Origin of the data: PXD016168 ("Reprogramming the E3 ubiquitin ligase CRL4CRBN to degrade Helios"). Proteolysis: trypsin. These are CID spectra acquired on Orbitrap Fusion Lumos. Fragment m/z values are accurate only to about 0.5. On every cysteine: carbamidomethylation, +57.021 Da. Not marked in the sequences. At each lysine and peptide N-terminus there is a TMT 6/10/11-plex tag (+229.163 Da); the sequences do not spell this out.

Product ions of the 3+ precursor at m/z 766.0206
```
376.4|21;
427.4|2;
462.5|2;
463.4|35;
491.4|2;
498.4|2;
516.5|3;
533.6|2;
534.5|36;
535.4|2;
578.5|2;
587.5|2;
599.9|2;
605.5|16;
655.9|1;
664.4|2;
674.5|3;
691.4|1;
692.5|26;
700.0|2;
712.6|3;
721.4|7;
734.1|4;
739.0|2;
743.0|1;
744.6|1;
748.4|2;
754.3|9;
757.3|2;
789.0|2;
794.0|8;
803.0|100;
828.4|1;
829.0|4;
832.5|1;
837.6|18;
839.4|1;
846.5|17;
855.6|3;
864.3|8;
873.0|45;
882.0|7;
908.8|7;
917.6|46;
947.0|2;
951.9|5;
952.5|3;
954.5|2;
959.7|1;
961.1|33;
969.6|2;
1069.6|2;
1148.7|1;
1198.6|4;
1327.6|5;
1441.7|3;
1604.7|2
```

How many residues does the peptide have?
16 amino acid residues.

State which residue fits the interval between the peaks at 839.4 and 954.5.
Observed 115.1, residue mass 115.0, matched to aspartate (D).

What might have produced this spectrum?
1) NFSNM[Oxidation]DDEENYSAASK | 0.99

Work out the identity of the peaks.
y1 at 376.4, y2 at 463.4, b2 at 491.4, y3-H2O at 516.5, y3 at 534.5, y3 M+1 at 535.4, b3 at 578.5, y4-H2O at 587.5, y4 at 605.5, y5 at 692.5, b10-H2O(2+) at 712.6, b10(2+) at 721.4, y12(2+) or b11(2+) at 803.0, y6-H2O or b12-H2O(2+) at 837.6, b5 at 839.4, b12(2+) at 846.5, y6 at 855.6, b13-H2O(2+) at 873.0, b13(2+) at 882.0, b14(2+) at 917.6, b6 at 954.5, b15(2+) at 961.1, y7 at 969.6, b7 at 1069.6, b8 at 1198.6, b9 at 1327.6, b10 at 1441.7